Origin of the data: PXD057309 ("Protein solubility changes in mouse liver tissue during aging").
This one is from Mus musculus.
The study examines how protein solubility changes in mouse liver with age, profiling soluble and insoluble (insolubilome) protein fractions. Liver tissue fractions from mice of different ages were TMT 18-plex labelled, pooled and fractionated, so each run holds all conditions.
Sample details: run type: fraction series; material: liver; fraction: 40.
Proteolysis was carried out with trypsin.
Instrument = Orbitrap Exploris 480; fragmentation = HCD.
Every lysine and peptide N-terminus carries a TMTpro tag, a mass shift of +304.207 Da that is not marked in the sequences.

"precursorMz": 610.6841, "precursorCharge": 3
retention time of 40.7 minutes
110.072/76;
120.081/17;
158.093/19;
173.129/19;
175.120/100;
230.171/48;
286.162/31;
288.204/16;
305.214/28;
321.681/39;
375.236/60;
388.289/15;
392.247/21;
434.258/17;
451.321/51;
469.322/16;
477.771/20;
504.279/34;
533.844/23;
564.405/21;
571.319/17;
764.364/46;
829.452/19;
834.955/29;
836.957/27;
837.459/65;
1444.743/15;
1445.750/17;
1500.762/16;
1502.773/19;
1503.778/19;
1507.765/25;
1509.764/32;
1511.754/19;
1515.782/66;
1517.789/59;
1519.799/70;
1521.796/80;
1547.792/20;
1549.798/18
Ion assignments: 175.120 (y1), 288.204 (y2), 375.236 (y3), 504.279 (y4), 764.364 (y6), 392.247 (b1), 469.322 (b3^2), 533.844 (b4^2), 158.093 (y1-17), 305.214 (intact tag)
Shortlist: {"SLKEMEESIR": 0.99}
Molecular formula: C66[13C]14H138N16[15N]4O25S
Precursor mass error: +5.0 ppm
Bond coverage: 7 of 9
Protein's organism: Mus musculus
Observed mass: 1829.030 Da
Stretches of unproven order: L2-K3, M5-E6